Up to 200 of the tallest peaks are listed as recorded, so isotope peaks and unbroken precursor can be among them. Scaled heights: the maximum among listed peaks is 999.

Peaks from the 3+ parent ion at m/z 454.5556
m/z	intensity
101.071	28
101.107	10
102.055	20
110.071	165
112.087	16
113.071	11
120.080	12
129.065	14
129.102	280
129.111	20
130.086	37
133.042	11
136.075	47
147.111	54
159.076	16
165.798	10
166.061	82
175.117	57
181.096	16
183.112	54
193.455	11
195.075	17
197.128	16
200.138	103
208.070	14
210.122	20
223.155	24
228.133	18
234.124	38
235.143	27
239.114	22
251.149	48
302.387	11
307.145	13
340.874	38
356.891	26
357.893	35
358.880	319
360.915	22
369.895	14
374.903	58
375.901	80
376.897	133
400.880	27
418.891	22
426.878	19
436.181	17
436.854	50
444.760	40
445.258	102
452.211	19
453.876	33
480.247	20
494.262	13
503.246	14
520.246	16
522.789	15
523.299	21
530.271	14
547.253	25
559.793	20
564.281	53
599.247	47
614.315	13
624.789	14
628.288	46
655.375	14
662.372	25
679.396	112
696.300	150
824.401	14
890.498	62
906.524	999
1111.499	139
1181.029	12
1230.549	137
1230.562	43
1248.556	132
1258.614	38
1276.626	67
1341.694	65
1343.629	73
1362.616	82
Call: IHTGEKPYEC[+57.0215]K
Reliability: 90%
Not ruled out: LHTGEKPYEC[+57.0215]K, probability 10%
Mass alone cannot separate the I and L versions.
Mods: carbamidomethylation on C10
Explained intensity: 27%
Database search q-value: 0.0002
Ion assignments under the best match: K immonium (101.107), E immonium (102.055), H immonium (110.071), y1-H2O (129.102), y1-NH3 (130.086), C(cam) immonium (133.042), Y immonium (136.075), y1 (147.111), a2 (223.155), b2 (251.149), y2 (307.145), y3 (436.181), b5-H2O (520.246), y9-H2O++ (547.253), y4 (599.247), y10++ (624.789), y5 (696.300), y6 (824.401), y9 (1111.499), y10-H2O (1230.562), y10 (1248.556)

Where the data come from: In terms of species, the sample is from Homo sapiens. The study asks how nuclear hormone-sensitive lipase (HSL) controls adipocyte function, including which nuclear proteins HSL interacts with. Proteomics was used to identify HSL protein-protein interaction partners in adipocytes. Digestion enzyme: trypsin. Mass spectrometer: Q Exactive. Where isotope peaks gave a fragment's charge, it was converted to its singly charged m/z.